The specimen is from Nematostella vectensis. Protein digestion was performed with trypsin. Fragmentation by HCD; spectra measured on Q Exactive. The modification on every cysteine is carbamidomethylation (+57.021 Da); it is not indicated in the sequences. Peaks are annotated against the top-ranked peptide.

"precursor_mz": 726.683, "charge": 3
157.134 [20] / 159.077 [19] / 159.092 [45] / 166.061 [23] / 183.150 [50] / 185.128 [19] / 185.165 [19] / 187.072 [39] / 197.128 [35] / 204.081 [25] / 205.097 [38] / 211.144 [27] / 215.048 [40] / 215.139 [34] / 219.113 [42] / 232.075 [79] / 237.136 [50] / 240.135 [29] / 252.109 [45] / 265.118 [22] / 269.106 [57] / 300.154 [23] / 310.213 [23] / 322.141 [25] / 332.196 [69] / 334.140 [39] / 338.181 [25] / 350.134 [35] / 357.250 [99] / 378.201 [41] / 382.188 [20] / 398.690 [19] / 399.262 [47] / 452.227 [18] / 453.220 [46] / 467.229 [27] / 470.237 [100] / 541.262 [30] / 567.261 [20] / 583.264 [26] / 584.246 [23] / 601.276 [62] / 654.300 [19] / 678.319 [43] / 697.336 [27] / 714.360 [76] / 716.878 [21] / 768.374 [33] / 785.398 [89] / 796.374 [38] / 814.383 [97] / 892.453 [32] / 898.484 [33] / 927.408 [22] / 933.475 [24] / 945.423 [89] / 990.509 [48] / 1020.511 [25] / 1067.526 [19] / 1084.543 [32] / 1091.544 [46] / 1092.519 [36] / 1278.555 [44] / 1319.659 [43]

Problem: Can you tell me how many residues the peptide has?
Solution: The peptide has 19 residues.

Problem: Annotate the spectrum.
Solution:
y4	378.20
y5 +Y	541.26
y6 +H	678.32
y8 +TL	892.45
y9 +Q	1020.51
y10 +A	1091.54
y12 +DL	1319.66
y13(2+) +L	716.88
b2 +AC	232.08
a2	204.08
W immonium	159.09

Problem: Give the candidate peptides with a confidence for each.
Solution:
- ACVDNWLDLAQTLHYGSSK	confident, 99%

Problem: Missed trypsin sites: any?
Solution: None present.

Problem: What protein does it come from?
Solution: AIMP2 thioredoxin-like domain-containing protein (NEMVEDRAFT_v1g240787, A7RUH6), residues 209 to 227.

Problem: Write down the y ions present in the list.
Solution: y4, y5, y6, y8, y9, y10, y12 and y13.

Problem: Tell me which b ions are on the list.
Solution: b2.